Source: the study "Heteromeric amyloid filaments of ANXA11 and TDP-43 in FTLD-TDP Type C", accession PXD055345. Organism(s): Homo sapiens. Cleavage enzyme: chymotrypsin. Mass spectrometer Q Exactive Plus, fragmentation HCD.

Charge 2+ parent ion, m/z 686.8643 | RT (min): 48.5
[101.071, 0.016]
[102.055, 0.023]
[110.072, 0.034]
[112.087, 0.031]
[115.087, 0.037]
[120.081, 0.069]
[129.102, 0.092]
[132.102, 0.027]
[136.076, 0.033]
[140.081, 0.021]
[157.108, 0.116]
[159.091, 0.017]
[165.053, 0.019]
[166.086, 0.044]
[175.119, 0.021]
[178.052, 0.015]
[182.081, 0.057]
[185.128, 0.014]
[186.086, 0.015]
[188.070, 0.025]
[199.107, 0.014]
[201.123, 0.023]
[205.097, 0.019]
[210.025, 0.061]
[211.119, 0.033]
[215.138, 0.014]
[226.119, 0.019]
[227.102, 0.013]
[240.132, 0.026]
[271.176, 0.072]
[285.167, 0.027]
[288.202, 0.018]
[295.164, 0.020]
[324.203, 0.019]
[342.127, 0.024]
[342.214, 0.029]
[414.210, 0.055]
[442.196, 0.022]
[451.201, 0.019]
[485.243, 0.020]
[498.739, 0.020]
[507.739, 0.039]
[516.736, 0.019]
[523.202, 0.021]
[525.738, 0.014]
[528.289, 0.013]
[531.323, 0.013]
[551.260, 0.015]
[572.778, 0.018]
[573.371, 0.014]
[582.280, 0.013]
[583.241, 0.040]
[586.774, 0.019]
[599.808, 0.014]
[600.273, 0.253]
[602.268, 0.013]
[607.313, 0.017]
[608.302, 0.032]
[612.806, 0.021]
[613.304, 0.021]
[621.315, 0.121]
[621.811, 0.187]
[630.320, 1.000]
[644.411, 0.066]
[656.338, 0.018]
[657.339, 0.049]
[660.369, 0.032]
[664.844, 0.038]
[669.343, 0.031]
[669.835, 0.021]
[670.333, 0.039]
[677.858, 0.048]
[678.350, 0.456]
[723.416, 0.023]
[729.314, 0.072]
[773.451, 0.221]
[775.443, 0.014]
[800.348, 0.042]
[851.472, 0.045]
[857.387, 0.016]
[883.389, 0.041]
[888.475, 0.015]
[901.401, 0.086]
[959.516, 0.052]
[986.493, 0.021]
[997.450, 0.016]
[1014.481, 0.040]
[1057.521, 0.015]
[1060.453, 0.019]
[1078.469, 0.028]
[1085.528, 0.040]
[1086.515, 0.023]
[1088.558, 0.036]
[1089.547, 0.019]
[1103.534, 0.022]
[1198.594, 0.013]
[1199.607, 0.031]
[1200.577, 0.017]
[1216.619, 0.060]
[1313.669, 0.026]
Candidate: RQEADEATLARL (almost certain, 99%)
PTMs: none | Chemical formula: C56H97N19O21 | Precursor mass error: +2.5 ppm | Species: Homo sapiens | Residues the ladder does not order: none
Matched peaks:
101.071  immonium Q
102.055  immonium E
112.087  immonium R-NH3
132.102  y1+
185.128  internal-LA
215.138  internal-TL
271.176  y2-NH3+
285.167  b2+
288.202  y2+
342.214  y3-NH3+
414.210  b3+
442.196  b8-H2O++
451.201  b8++
485.243  b4+
498.739  b9-H2O++
507.739  b9++
573.371  y5+
583.241  b5-NH3+
599.808  y11-H2O++
600.273  b5+
612.806  b11-NH3++
613.304  b11-NH3++ 13C
621.315  b11++
644.411  y6+
677.858  precursor-H2O++
678.350  precursor-NH3++
729.314  b6+
773.451  y7+
800.348  b7+
883.389  b8-H2O+
888.475  y8+
901.401  b8+
959.516  y9+
986.493  a9+
997.450  b9-NH3+
1014.481  b9+
1057.521  a10+
1085.528  b10+
1088.558  y10+
1198.594  y11-H2O+
1199.607  y11-NH3+
1216.619  y11+